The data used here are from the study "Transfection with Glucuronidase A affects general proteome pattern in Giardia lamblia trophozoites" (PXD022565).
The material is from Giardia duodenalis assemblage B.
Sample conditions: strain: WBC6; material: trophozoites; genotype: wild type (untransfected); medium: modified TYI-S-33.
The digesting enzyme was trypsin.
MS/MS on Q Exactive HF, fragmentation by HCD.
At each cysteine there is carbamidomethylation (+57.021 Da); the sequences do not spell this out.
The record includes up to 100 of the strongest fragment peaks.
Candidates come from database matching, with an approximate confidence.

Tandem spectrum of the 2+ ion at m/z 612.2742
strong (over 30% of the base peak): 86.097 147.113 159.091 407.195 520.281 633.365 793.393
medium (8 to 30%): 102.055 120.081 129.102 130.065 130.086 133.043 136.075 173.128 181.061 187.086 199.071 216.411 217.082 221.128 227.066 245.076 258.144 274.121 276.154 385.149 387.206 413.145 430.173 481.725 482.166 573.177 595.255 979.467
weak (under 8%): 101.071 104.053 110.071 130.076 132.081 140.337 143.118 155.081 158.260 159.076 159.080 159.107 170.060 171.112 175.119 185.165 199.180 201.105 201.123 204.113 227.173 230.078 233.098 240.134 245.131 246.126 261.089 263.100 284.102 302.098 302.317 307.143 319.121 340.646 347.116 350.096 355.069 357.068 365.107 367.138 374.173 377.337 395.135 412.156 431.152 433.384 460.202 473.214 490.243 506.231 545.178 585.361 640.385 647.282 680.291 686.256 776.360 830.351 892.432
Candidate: EDWCLLMEK
Reliability: 99%
Chemical formula: C53H82N12O17S2; Precursor error: -1.9 ppm; Intensity explained: 64%; Bond coverage: 7 of 8; Protein: Putative annexin repeat protein (QR46_3708, A0A132NQN7); Precursor neutral mass: 1222.534 Da; Residues whose order the peaks leave open: E1-D2
Labelled peaks: {"159.091": "imm(W)", "407.195": "y3", "793.393": "y6", "520.281": "y4", "86.097": "imm(L/I)", "147.113": "y1", "633.365": "y5", "276.154": "y2", "129.102": "y1-H2O", "133.043": "imm(C(cam))", "258.144": "y2-H2O", "130.086": "y1-NH3", "979.467": "y7", "227.066": "b2-H2O", "274.121": "CL internal", "481.725": "y7-NH3++", "102.055": "a1", "413.145": "b3-H2O", "573.177": "b4-H2O", "217.082": "a2", "387.206": "CLL internal", "245.076": "b2", "246.126": "CL-CO internal", "261.089": "ME internal", "227.173": "LL internal", "490.243": "y7++", "776.360": "y6-NH3", "199.180": "LL-CO internal", "460.202": "WCL internal", "347.116": "WC internal", "104.053": "imm(M)", "245.131": "LM internal", "686.256": "b5-H2O", "374.173": "LME internal", "319.121": "WC-CO internal", "431.152": "b3"}